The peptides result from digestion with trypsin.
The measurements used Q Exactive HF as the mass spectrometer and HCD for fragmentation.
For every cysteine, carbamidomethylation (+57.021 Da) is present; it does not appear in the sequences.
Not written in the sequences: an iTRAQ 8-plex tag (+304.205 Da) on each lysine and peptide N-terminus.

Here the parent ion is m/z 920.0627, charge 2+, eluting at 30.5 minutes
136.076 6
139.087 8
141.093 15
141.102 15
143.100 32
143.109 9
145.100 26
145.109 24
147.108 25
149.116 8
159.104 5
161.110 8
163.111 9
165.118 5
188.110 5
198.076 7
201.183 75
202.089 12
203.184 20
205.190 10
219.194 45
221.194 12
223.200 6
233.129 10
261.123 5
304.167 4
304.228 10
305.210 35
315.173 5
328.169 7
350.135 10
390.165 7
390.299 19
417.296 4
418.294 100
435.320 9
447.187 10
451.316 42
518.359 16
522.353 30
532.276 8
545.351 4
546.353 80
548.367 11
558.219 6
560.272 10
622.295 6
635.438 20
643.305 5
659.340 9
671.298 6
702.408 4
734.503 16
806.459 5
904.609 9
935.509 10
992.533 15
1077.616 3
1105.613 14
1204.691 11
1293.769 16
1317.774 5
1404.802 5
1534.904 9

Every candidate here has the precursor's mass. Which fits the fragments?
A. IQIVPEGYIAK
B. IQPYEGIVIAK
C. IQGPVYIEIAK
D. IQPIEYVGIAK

It's B: IQPYEGIVIAK. Matched b and y ion counts: 8 for A, 14 for B, 8 for C and 8 for D.

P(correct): 99%
Annotated peaks:
136.076  immonium Y
233.129  internal-PY-CO
261.123  internal-PY
305.210  whole tag
350.135  internal-YEG
390.165  internal-PYE
390.299  a1
418.294  b1
447.187  internal-PYEG
451.316  y1
518.359  a2
522.353  y2
546.353  b2
560.272  internal-PYEGI
635.438  y3
659.340  internal-PYEGIV
702.408  y10-H2O(2+)
734.503  y4
806.459  b4
904.609  y6
935.509  b5
992.533  b6
1077.616  a7
1105.613  b7
1204.691  b8
1293.769  y9
1317.774  b9
1404.802  y10-NH3